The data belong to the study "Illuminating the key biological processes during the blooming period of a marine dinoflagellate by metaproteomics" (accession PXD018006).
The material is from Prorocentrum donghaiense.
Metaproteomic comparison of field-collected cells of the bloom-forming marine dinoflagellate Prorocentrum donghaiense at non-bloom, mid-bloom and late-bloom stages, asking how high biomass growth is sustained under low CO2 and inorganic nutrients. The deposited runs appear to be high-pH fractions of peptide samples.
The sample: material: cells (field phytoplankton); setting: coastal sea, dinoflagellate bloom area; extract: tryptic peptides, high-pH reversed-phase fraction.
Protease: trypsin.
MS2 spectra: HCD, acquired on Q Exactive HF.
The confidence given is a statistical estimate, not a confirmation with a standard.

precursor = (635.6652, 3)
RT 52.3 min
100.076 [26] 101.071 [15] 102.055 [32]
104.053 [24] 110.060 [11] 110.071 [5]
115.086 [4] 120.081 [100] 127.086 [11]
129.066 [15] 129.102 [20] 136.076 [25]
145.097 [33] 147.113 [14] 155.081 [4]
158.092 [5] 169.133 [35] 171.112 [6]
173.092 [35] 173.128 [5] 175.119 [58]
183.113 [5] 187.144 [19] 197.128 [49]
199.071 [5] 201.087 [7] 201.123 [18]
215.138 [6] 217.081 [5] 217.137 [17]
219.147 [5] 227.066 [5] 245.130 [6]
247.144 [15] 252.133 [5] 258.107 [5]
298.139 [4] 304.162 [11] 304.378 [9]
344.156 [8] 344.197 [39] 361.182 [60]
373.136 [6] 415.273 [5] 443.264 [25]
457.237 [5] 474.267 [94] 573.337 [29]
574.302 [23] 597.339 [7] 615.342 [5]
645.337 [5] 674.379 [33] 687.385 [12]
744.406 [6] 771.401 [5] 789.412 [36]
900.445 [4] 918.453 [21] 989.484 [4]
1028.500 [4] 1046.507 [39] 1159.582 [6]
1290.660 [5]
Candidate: ATPVFVMLGAEDTVIGER
Est. probability: 99%
Chemical formula: C84H137N21O27S
Calculated mass: 1903.9713 Da
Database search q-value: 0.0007
Measured neutral mass: 1903.974 Da
Stretches of unproven order: A1-T2, P3-V6
Peak assignments:
100.076 [26][unknown] 101.071 [15][int(GA-28)] 102.055 [32][E immonium]
104.053 [24][M immonium] 110.060 [11][unknown] 110.071 [5][unknown]
115.086 [4][unknown] 120.081 [100][F immonium] 127.086 [11][unknown]
129.066 [15][int(GA)] 129.102 [20][unknown] 136.076 [25][unknown]
145.097 [33][a2] 147.113 [14][unknown] 155.081 [4][b2-18]
158.092 [5][y1-17] 169.133 [35][int(PV-28)] 171.112 [6][int(LG)]
173.092 [35][b2] 173.128 [5][int(TV-28)] 175.119 [58][y1]
183.113 [5][int(TV-18)] 187.144 [19][unknown] 197.128 [49][int(PV)]
199.071 [5][int(DT-18)] 201.087 [7][int(AE)] 201.123 [18][int(TV)]
215.138 [6][unknown] 217.081 [5][int(DT)] 217.137 [17][int(ML-28)]
219.147 [5][int(VF-28)] 227.066 [5][unknown] 245.130 [6][int(ML)]
247.144 [15][int(VF)] 252.133 [5][b3-18] 258.107 [5][int(GAE)]
298.139 [4][unknown] 304.162 [11][y2] 304.378 [9][unknown]
344.156 [8][y3-17] 344.197 [39][int(PVF)] 361.182 [60][y3]
373.136 [6][int(GAED)] 415.273 [5][unknown] 443.264 [25][int(PVFV)]
457.237 [5][y4-17] 474.267 [94][y4] 573.337 [29][y5]
574.302 [23][int(PVFVM)] 597.339 [7][b6-18] 615.342 [5][b6]
645.337 [5][unknown] 674.379 [33][y6] 687.385 [12][int(PVFVML)]
744.406 [6][unknown] 771.401 [5][y7-18] 789.412 [36][y7]
900.445 [4][y8-18] 918.453 [21][y8] 989.484 [4][y9]
1028.500 [4][y10-18] 1046.507 [39][y10] 1159.582 [6][y11]
1290.660 [5][unknown]